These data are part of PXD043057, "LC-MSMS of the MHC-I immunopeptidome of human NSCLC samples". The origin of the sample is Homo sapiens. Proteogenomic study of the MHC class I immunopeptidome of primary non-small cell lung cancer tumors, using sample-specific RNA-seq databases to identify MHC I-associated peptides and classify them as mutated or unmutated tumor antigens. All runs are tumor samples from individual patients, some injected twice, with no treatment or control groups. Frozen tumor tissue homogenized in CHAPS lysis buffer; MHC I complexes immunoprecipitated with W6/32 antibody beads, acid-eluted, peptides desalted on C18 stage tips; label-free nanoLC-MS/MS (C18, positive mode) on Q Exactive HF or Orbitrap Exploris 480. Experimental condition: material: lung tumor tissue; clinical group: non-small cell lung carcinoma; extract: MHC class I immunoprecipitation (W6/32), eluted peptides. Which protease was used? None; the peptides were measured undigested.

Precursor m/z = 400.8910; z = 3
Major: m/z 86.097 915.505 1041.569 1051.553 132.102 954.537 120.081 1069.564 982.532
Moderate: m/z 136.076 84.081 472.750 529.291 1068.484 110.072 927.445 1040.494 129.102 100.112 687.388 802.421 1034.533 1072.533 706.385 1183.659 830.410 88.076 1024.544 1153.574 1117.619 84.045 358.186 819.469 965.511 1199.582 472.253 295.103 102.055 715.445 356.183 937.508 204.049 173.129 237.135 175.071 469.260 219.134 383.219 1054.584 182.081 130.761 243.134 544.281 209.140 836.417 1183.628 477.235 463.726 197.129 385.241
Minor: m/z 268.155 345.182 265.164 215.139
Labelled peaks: 132.102 -> y1 +L | 219.134 -> y2 +S | 706.385 -> b5 | 819.469 -> b6 +L | 982.532 -> b7 +Y | 1069.564 -> b8 +S | 1054.584 -> y8-H2O | 345.182 -> b5-NH3++ | 965.511 -> b7-NH3 | 1051.553 -> b8-H2O | 954.537 -> a7 | 1041.569 -> a8 | 84.045 -> Q-NH3 immonium | 86.097 -> L/I immonium | 110.072 -> H immonium | 136.076 -> Y immonium
Peptide: QRHQRLYSL
Estimated probability: 90%
PTMs: none
Precursor error: -1.0 ppm
Explained intensity: 45%
Protein's organism: Homo sapiens